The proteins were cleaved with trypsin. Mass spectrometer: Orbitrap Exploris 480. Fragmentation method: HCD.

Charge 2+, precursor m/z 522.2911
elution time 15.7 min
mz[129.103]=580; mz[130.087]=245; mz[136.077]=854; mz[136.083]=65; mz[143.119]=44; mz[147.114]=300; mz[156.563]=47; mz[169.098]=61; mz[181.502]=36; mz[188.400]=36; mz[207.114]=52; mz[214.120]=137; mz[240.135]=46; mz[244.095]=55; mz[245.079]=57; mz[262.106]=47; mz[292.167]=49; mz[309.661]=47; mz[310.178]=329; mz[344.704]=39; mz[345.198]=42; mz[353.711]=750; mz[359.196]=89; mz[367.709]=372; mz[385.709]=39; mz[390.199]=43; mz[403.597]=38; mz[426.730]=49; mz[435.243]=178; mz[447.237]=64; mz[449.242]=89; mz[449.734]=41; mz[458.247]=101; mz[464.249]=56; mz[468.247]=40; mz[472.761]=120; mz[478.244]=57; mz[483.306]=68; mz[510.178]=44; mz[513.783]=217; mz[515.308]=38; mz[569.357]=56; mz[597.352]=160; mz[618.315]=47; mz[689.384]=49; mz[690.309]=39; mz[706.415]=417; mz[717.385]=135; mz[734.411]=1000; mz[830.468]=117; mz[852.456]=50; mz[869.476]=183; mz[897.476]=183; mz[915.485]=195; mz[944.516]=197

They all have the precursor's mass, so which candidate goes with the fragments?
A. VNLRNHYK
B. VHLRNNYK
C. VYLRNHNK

The answer is A.

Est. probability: 99%
Interpreted peaks:
mz,ion
129.103,y1-H2O
130.087,y1-NH3
136.077,immonium Y
147.114,y1
214.120,b2
292.167,y2-H2O
310.178,y2
359.196,y5^2
367.709,b6^2
447.237,y3
449.242,b7^2
464.249,y7-NH3^2
472.761,y7^2
483.306,b4
513.783,prec-NH3^2
569.357,a5
597.352,b5
706.415,a6
717.385,y5
734.411,b6
830.468,y6
869.476,a7
897.476,b7
944.516,y7